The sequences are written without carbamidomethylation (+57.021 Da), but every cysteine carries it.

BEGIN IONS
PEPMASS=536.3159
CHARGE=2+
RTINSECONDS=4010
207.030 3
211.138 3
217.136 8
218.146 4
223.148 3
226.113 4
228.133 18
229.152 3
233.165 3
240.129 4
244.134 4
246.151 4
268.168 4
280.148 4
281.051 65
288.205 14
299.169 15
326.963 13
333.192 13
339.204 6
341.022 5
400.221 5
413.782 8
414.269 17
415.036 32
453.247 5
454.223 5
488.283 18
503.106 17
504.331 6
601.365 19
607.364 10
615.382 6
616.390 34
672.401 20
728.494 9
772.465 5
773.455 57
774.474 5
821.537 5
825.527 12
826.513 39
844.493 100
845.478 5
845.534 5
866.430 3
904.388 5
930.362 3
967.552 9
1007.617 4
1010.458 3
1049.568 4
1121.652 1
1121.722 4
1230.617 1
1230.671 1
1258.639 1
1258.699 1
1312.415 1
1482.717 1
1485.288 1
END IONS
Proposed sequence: NLATALAELR
Probability correct: 0.90
Alternatives: none
Elemental formula: C46H82N14O15
Monoisotopic mass: 1070.6084 Da
Precursor mass error: +8.2 ppm
Cleavages seen: 6 of 9
Protein: Talin 1 (tln1, A0A8C7W056)
Residues: 1059-1068
Species: Oncorhynchus mykiss
Observed mass: 1070.617 Da
Order not fixed by the main ion series: N1-L2, A7-E8, L9-R10
Peak assignments:
288.21	y(2)
488.28	y(4)
601.37	y(5)
672.40	y(6)
773.46	y(7)
844.49	y(8)
228.13	b(2)
299.17	b(3)
400.22	b(4)
453.25	b(5)-H2O
454.22	b(5)-NH3

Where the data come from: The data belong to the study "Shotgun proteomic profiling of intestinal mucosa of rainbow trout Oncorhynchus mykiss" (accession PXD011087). The sample was sourced from Oncorhynchus mykiss. Sample details: material: posterior intestinal mucosa; treatment: Yersinia ruckeri biotype 1 (CSF007-82) bath exposure; time: 3 days post exposure; extract: FASP tryptic digest. Peptides were generated by digestion with trypsin. MS/MS acquired on TripleTOF 5600.